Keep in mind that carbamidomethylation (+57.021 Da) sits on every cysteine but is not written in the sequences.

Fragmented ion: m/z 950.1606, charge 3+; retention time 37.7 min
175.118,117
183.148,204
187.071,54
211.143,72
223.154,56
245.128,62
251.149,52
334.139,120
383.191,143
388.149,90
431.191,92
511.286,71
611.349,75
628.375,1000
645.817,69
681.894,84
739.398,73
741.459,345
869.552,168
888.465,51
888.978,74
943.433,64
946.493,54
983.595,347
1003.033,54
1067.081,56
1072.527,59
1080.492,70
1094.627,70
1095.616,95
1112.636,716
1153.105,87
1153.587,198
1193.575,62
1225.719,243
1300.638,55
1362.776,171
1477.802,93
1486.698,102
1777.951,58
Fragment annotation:
- y1 +R, 175.118
- y6, 628.375
- y7 +I, 741.459
- y8 +K, 869.552
- y9 +N, 983.595
- y10 +E, 1112.636
- y11 +I, 1225.719
- y12 +H, 1362.776
- y12^2, 681.894
- y13 +D, 1477.802
- y16^2 +GEI, 888.978
- y17^2 +N[+0.9840], 946.493
- y18^2 +L, 1003.033
- y19^2 +K, 1067.081
- y21^2 +GD, 1153.105
- b2 +AD, 187.071
- b3 +F, 334.139
- b4 +P, 431.191
- b10, 1072.527
- b14, 1486.698
- y6-NH3, 611.349
- y10-H2O, 1094.627
- y10-NH3, 1095.616
- int PI-CO, 183.148
- int PI, 211.143
- int HI-CO, 223.154
- int FP, 245.128
- int HI, 251.149
- int PIGD, 383.191
- int PIGDK, 511.286
Best match: ADFPIGDKLN[+0.9840]GEIDHIENKIPTAIAR
Posterior probability: 99%
Calculated mass: 2847.4767 Da
Share of listed intensity explained: 86%
Cleavages seen: 17 of 25

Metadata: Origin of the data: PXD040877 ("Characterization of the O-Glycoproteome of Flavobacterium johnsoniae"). The biological source of the sample is Flavobacterium johnsoniae UW101. Experimental condition: strain: UW101; material: soluble fraction; extract: SDS-PAGE gel bands, trypsin digest. Proteolytic enzyme: trypsin. Instrument | Orbitrap Fusion Lumos.